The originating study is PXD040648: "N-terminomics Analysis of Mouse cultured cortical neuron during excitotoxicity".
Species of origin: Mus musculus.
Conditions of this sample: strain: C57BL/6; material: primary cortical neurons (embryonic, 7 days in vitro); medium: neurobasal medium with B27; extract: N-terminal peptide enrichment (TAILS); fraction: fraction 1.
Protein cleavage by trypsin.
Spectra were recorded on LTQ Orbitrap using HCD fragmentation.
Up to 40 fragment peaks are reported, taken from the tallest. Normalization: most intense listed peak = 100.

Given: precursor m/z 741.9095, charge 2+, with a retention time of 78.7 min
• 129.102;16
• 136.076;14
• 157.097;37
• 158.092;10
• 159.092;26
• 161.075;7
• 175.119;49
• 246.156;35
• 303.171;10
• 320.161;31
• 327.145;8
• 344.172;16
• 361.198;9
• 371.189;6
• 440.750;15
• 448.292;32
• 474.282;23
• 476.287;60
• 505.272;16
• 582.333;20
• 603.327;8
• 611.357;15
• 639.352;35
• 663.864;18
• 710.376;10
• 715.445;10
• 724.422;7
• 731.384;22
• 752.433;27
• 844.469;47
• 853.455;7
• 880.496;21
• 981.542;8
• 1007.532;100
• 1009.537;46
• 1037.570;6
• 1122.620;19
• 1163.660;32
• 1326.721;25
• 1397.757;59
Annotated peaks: 175.12 y_1+, 361.20 y_2+, 474.28 y_3+, 603.33 y_4+, 731.38 y_5+, 844.47 y_6+, 1007.53 y_7+, 1163.66 y_8+, 582.33 y_8++, 1326.72 y_9+, 663.86 y_9++, 1397.76 y_10+, 157.10 b_2+, 320.16 b_3+, 476.29 b_4+, 639.35 b_5+, 752.43 b_6+, 880.50 b_7+, 440.75 b_7++, 1009.54 b_8+, 505.27 b_8++, 1122.62 b_9+, 158.09 y_1-NH3+, 344.17 y_2-NH3+, 129.10 a_2+, 448.29 a_4+, 611.36 a_5+, 981.54 a_8+, 136.08 imm Y, 159.09 imm W
Peptide matches:
1) [Dimethyl]-GAYK[Dimethyl]YIQELWR: 0.90
Mods: dimethylation on the N-terminus and dimethylation on K4 | Chemical formula: C72H107N17O17 | Mass error: +0.9 ppm | Intensity explained: 89% | Bond coverage: 10 of 10 | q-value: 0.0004 | Protein match: Large ribosomal subunit protein eL15 (Rpl15, Q9CZM2) | Protein positions: 2-12 | Taxon: Mus musculus | Neutral mass: 1481.804 Da | Residues whose order the peaks leave open: none